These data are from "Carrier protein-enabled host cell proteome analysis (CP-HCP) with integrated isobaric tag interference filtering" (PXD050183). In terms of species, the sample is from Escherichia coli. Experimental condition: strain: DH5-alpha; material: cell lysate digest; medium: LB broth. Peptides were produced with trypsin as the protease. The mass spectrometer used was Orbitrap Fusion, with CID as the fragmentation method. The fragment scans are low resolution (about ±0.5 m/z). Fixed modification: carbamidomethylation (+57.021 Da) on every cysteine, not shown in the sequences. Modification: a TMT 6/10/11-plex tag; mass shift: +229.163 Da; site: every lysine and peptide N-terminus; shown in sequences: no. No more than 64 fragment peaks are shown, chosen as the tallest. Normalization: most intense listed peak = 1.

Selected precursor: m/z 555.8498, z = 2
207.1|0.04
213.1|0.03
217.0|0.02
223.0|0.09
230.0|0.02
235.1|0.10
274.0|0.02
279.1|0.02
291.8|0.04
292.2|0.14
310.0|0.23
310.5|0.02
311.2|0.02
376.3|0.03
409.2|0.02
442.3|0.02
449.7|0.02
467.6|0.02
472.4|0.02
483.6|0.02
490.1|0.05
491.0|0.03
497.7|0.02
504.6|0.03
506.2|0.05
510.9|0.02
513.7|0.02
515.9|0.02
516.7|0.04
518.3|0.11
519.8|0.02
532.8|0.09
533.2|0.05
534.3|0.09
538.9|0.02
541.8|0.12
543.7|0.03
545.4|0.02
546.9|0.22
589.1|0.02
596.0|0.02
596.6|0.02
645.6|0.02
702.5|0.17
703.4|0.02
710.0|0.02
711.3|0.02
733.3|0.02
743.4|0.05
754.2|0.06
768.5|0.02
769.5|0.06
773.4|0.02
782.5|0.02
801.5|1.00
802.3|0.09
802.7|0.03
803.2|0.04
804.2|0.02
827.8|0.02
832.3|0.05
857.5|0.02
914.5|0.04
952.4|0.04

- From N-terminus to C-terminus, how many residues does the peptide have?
  A total of 8 residues.

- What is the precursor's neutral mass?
  Result 1109.685 Da; calc: (m/z − 1.00728) × 2.

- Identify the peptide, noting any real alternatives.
  VIFLVPHG [0.99]

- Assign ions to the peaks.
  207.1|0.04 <n/a>
213.1|0.03 <y2>
217.0|0.02 <n/a>
223.0|0.09 <n/a>
230.0|0.02 <n/a>
235.1|0.10 <n/a>
274.0|0.02 <n/a>
279.1|0.02 <n/a>
291.8|0.04 <n/a>
292.2|0.14 <y3-H2O>
310.0|0.23 <y3>
310.5|0.02 <n/a>
311.2|0.02 <n/a>
376.3|0.03 <n/a>
409.2|0.02 <n/a>
442.3|0.02 <n/a>
449.7|0.02 <n/a>
467.6|0.02 <n/a>
472.4|0.02 <n/a>
483.6|0.02 <n/a>
490.1|0.05 <n/a>
491.0|0.03 <n/a>
497.7|0.02 <n/a>
504.6|0.03 <n/a>
506.2|0.05 <n/a>
510.9|0.02 <n/a>
513.7|0.02 <n/a>
515.9|0.02 <n/a>
516.7|0.04 <n/a>
518.3|0.11 <b7++>
519.8|0.02 <n/a>
532.8|0.09 <n/a>
533.2|0.05 <n/a>
534.3|0.09 <n/a>
538.9|0.02 <n/a>
541.8|0.12 <n/a>
543.7|0.03 <n/a>
545.4|0.02 <n/a>
546.9|0.22 <p-H2O++>
589.1|0.02 <n/a>
596.0|0.02 <n/a>
596.6|0.02 <n/a>
645.6|0.02 <n/a>
702.5|0.17 <b4>
703.4|0.02 <b4 isotope>
710.0|0.02 <n/a>
711.3|0.02 <n/a>
733.3|0.02 <n/a>
743.4|0.05 <n/a>
754.2|0.06 <n/a>
768.5|0.02 <n/a>
769.5|0.06 <n/a>
773.4|0.02 <n/a>
782.5|0.02 <n/a>
801.5|1.00 <b5>
802.3|0.09 <n/a>
802.7|0.03 <n/a>
803.2|0.04 <n/a>
804.2|0.02 <n/a>
827.8|0.02 <n/a>
832.3|0.05 <n/a>
857.5|0.02 <n/a>
914.5|0.04 <n/a>
952.4|0.04 <n/a>